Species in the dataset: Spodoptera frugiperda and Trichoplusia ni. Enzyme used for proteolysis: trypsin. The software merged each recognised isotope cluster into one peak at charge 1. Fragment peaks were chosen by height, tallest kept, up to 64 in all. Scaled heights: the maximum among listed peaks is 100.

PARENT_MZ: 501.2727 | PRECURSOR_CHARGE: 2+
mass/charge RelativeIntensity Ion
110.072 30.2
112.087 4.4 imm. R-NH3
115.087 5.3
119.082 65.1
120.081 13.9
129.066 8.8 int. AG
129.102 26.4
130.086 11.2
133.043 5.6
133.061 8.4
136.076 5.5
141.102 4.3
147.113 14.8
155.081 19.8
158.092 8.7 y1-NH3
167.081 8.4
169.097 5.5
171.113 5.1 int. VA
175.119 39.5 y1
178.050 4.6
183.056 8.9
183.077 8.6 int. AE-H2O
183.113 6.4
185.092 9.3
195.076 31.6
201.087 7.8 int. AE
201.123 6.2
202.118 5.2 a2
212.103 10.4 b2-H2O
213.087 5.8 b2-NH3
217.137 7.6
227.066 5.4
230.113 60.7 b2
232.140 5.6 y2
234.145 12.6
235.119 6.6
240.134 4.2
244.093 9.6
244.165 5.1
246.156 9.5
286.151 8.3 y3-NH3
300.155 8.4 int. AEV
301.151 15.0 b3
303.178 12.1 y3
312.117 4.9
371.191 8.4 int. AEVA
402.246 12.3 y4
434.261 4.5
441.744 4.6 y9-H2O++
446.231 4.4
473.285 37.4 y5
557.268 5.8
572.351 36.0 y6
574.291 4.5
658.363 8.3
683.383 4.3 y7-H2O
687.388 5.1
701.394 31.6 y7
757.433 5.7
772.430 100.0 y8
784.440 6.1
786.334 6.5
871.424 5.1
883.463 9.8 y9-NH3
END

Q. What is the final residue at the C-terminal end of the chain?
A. Arginine, symbol R.

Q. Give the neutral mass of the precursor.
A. Result 1000.531 Da; calc: (m/z − 1.00728) × 2.

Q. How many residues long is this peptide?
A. Peptide length = 10 residues.

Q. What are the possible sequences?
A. TQAEVAVAGR [99%]